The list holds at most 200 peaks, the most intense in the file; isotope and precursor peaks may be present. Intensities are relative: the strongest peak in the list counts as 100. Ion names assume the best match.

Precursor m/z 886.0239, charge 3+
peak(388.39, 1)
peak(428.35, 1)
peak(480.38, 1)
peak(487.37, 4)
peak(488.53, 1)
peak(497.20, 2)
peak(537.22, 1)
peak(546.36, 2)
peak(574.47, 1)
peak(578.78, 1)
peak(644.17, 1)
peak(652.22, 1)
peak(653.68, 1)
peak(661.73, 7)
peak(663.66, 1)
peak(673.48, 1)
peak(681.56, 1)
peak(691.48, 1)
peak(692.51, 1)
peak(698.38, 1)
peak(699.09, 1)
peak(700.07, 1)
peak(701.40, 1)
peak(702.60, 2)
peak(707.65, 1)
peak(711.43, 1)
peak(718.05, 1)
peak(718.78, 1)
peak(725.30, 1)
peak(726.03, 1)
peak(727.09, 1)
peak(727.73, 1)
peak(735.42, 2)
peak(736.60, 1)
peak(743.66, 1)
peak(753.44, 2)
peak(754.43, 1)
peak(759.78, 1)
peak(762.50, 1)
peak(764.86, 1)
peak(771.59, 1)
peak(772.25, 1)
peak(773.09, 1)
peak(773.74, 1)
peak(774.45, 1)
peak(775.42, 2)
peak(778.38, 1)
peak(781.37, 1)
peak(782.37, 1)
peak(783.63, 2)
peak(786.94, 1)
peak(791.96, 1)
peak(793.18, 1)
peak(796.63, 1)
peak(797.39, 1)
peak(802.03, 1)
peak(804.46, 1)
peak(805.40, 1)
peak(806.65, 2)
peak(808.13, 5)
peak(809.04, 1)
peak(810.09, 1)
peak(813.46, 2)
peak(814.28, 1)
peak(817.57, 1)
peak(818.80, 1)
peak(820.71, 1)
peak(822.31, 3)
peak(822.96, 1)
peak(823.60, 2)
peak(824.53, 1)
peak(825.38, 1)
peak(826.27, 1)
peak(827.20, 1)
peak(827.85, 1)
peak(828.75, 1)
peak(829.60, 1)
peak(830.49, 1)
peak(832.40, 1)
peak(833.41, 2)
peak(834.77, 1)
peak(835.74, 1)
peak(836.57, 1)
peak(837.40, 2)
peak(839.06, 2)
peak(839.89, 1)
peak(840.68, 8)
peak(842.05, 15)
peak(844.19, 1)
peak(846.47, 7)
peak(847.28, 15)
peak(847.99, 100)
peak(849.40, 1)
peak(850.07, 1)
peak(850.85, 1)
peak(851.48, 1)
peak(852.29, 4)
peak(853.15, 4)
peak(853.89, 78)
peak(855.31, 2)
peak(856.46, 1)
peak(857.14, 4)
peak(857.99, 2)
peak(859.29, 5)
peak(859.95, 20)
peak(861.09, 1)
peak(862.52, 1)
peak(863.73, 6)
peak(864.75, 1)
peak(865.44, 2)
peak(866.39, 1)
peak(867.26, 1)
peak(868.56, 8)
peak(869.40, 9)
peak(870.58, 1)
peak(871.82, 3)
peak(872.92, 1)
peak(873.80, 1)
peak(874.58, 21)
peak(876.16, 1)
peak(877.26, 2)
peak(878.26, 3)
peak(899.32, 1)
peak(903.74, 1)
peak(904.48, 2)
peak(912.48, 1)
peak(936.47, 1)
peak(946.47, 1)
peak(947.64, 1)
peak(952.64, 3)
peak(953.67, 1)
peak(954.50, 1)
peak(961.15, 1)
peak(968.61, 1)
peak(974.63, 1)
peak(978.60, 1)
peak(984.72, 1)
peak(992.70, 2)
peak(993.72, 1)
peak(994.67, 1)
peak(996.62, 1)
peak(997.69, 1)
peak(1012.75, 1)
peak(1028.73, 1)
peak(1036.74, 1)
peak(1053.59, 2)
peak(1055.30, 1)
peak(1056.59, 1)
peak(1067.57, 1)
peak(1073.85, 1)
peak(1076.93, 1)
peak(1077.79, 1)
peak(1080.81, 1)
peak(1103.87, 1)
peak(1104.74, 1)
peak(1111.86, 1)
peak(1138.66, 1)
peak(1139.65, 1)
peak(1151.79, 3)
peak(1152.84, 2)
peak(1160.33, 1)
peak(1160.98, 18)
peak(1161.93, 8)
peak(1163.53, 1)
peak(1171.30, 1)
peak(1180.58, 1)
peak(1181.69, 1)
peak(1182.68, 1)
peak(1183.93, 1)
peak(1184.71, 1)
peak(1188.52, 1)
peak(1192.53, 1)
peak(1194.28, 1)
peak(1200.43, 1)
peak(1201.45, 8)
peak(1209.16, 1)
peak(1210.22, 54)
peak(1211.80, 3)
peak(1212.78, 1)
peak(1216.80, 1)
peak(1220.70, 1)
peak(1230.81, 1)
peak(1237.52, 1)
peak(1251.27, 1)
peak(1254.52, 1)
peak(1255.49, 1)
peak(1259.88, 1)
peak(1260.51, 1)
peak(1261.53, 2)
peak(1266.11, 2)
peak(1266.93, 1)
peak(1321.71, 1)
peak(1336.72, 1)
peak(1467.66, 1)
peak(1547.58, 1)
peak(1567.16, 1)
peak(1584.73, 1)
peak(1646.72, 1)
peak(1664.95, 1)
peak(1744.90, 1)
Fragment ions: 487.37 y4, 775.42 y7, 661.73 y12^2, 952.64 y17^2, 1160.98 y21^2, 840.68 y23^3, 846.47 y16-98^2, 863.73 b16-98^2, 488.53 y4 13C
Peptide matches:
  HTPNTSDNEGS[Phospho]DTEVC[Carbamidomethyl]GSNSPSKR (0.45)
  HTPNTS[Phospho]DNEGSDTEVC[Carbamidomethyl]GSNSPSKR (0.30)
  HTPNTSDNEGSDTEVC[Carbamidomethyl]GSNS[Phospho]PSKR (0.05)
The site of the modification is ambiguous.

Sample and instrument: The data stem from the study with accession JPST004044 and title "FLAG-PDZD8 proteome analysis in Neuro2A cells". Taxon: Mus musculus. Recorded for this sample: strain: Neuro2A; material: cells; extract: FLAG immunoprecipitate. The protease used was trypsin. Spectra from LTQ Orbitrap. Expect fragment mass errors of up to 0.5 m/z.